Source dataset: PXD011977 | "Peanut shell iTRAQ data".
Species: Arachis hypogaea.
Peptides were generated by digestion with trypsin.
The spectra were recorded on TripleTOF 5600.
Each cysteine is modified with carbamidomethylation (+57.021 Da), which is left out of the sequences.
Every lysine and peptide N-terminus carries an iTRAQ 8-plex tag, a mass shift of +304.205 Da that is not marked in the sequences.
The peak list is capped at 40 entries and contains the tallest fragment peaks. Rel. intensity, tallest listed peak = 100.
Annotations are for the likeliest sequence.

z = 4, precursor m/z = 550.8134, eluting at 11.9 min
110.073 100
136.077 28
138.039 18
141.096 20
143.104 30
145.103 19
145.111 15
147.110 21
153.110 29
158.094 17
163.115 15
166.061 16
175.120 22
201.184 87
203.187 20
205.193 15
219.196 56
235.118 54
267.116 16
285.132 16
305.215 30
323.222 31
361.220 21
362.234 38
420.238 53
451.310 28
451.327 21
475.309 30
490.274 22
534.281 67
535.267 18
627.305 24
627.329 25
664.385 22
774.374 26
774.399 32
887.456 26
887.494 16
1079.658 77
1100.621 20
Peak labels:
m/z 110.073: imm H
m/z 158.094: y1-NH3
m/z 175.120: y1
m/z 305.215: tag ion
m/z 361.220: y3
m/z 420.238: b1
m/z 534.281: b2
m/z 627.329: y5
m/z 774.399: y6
m/z 887.456: y7
m/z 1079.658: b4
m/z 1100.621: parent 2+
Assignment: DNLKPHLFHEVSR
Reliability: very strong
Molecular formula: C85[13C]14H158N28[15N]2O26 | Calculated mass: 2199.2374 Da | Share of listed intensity explained: 39% | Order not shown by the fragments: L3-K4, P5-H6, H9-E10, V11-S12